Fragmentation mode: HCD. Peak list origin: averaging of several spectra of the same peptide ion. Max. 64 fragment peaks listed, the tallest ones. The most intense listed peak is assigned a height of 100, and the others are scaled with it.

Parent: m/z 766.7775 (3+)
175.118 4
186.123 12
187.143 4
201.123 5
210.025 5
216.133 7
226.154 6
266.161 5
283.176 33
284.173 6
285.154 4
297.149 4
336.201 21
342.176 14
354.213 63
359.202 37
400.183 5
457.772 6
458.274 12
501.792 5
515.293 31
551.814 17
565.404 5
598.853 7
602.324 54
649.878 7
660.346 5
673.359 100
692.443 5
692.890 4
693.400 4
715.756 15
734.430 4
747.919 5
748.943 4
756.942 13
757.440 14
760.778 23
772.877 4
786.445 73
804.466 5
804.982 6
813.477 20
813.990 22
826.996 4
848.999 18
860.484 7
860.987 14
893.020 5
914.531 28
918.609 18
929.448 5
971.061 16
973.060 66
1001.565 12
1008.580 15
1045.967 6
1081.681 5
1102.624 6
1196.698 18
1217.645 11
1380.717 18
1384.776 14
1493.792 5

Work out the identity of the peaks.
175.118 (y1), 186.123 (GK internal), 216.133 (SK internal), 226.154 (PK internal), 283.176 (b3), 336.201 (b4-H2O), 342.176 (y3-NH3), 354.213 (b4), 359.202 (y3), 457.772 (y9++), 458.274 (y4), 515.293 (y5), 551.814 (y11++), 565.404 (PKLLI internal), 598.853 (b11++), 602.324 (y6), 673.359 (y7), 692.443 (b7), 692.890 (b13++), 693.400 (b13++ isotope), 734.430 (y21+++), 756.942 (b14++), 757.440 (b14++ isotope), 760.778 (p-H2O+++), 786.445 (y8), 813.477 (b15++), 813.990 (b15++ isotope), 848.999 (b16++), 860.484 (y16++), 860.987 (y16++ isotope), 914.531 (y9), 918.609 (b9), 973.060 (y18++), 1001.565 (y10), 1008.580 (y19++), 1081.681 (b10), 1102.624 (y11), 1196.698 (b11), 1217.645 (y12), 1380.717 (y13), 1384.776 (b13), 1493.792 (y14)

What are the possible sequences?
  PGKAPKLLIYDTSKLASGVPSR 0.99